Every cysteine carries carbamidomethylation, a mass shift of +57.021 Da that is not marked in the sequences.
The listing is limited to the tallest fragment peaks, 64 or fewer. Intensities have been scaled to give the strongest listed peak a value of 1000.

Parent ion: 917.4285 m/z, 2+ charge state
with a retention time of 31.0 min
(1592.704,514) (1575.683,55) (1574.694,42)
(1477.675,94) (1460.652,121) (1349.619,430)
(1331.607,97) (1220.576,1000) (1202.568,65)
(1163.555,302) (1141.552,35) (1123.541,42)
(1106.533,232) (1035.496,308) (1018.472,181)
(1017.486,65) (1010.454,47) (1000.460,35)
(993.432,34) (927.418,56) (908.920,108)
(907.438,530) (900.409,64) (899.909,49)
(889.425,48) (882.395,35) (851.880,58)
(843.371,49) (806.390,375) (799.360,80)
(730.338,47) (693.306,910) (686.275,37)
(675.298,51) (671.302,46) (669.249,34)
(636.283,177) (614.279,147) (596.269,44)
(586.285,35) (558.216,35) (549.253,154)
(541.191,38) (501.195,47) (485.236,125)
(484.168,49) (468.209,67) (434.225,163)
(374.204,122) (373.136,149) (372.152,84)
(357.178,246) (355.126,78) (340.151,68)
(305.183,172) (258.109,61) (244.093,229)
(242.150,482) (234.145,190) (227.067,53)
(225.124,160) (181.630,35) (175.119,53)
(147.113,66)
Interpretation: LQDQEGGAQTLGSDEASK 0.99
Modifications: none | Formula: C73H120N22O33 | Bond coverage: 16 of 17 | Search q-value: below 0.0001 | Residues the ladder does not order: L1-Q2
Identified fragments: [(147.113, "y1"), (225.124, "b2-NH3"), (234.145, "y2"), (242.150, "b2"), (244.093, "int. QD"), (258.109, "int. QE"), (305.183, "y3"), (340.151, "b3-NH3"), (355.126, "int. DQE-H2O"), (357.178, "b3"), (372.152, "int. QDQ"), (373.136, "int. DQE"), (434.225, "y4"), (468.209, "b4-NH3"), (485.236, "b4"), (501.195, "int. QDQE"), (549.253, "y5"), (586.285, "a5"), (596.269, "b5-H2O"), (614.279, "b5"), (636.283, "y6"), (671.302, "b6"), (675.298, "y7-H2O"), (693.306, "y7"), (730.338, "y15-H2O^2"), (799.360, "b8"), (806.390, "y8"), (851.880, "y17-H2O^2"), (889.425, "y9-H2O"), (907.438, "y9"), (908.920, "parent-NH3^2"), (927.418, "b9"), (1010.454, "b10-H2O"), (1017.486, "y10-H2O"), (1018.472, "y10-NH3"), (1035.496, "y10"), (1106.533, "y11"), (1123.541, "b11-H2O"), (1141.552, "b11"), (1163.555, "y12"), (1202.568, "y13-H2O"), (1220.576, "y13"), (1331.607, "y14-H2O"), (1349.619, "y14"), (1460.652, "y15-NH3"), (1477.675, "y15"), (1574.694, "y16-H2O"), (1575.683, "y16-NH3"), (1592.704, "y16")]

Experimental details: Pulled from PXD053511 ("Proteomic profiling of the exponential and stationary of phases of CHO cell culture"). The sample was prepared from Cricetulus griseus. Sample conditions: strain: CHO-K1GS (non-antibody producing); material: cell pellet; medium: CD FortiCHO with 4 mM L-glutamine; treatment: cycloheximide before harvest; dose: 100 µg/ml for 5 min; time: 96 h (exponential phase). Proteins were subjected to digestion with trypsin. Instrument: Orbitrap Eclipse (fragmentation by HCD).